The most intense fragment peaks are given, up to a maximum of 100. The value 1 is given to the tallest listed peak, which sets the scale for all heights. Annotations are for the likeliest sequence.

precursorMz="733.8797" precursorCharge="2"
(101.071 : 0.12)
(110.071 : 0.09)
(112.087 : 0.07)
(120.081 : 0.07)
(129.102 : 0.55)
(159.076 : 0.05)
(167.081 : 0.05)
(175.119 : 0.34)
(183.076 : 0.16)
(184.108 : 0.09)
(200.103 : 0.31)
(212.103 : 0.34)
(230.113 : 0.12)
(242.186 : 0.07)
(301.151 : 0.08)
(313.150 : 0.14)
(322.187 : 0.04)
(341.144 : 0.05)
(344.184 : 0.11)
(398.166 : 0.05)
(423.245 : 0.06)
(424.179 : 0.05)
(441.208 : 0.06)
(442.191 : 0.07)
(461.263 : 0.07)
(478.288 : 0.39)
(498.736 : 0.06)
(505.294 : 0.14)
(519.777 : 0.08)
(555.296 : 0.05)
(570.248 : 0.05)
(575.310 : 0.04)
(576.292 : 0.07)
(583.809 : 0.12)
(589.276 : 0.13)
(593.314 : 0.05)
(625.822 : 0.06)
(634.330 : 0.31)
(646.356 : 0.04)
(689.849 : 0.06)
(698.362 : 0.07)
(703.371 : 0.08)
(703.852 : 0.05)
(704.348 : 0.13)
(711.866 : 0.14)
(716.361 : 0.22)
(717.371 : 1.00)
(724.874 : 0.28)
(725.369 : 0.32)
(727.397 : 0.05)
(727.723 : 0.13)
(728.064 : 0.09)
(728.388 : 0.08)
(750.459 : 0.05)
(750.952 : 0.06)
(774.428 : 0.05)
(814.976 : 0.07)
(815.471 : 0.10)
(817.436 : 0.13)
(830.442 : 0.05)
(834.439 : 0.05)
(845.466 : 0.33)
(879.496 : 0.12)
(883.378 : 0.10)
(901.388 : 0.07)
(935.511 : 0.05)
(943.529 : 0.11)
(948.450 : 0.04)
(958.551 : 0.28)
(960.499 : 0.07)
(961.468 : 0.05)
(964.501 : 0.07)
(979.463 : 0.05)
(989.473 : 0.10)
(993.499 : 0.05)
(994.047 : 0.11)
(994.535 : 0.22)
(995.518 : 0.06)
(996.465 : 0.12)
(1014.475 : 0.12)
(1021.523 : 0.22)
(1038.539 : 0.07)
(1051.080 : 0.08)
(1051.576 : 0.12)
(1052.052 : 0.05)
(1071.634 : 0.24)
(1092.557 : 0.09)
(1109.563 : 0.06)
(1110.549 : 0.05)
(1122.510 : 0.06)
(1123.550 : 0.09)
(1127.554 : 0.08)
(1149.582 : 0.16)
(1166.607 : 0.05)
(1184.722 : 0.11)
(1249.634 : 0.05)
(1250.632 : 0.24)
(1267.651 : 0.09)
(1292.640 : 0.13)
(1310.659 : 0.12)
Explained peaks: 478.288 y3; 175.119 y1; 725.369 prec-NH3²⁺; 200.103 b2; 634.330 y11²⁺; 724.874 prec-H2O²⁺; 1250.632 y11-NH3; 1021.523 y8-NH3; 1149.582 y10-NH3; 183.076 b2-NH3; 704.348 y5-NH3; 1292.640 b12; 817.436 y6-NH3; 230.113 internal-TGA; 583.809 y10²⁺; 101.071 imm. Q; 989.473 b10; 1267.651 y11; 1092.557 y9-NH3; 703.371 y5-H2O; 301.151 b3; 519.777 y8²⁺; 964.501 y7-NH3; 698.362 y12²⁺; 461.263 y3-NH3; 112.087 imm. R-NH3; 1038.539 y8; 576.292 y4-NH3; 120.081 imm. F; 625.822 y11-NH3²⁺; 689.849 y12-NH3²⁺; 555.296 y9²⁺; 1166.607 y10; 593.314 y4; 341.144 b4-NH3; 961.468 a10; 1249.634 y11-H2O; 575.310 y4-H2O
Call: AQTGAGFLQDFRR (secure, 99%)
Modified residues: none
Mass error: +1.5 ppm
Share of listed intensity explained: 40%
Species: Akkermansia muciniphila
Observed mass: 1465.745 Da
Likely interfering peptide: PNTQEETTLILLKPDCVRK, charge 3, m/z 733.40; its peaks: 212.103 b2; 313.150 b3; 441.208 b4; 505.294 y4; 570.248 b5; 717.371 y6; 845.466 y7; 901.388 b8; 958.551 y8; 1014.475 b9; 1071.634 y9; 1127.554 b10; 1184.722 y10

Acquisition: Sample: Akkermansia muciniphila ATCC BAA-835. Sample conditions: strain: MucT (ATCC BAA-835); material: cells; medium: basal medium; treatment: vehicle control; time: 21 h. Cleavage enzyme: trypsin. Acquired on Orbitrap Exploris 480 with HCD.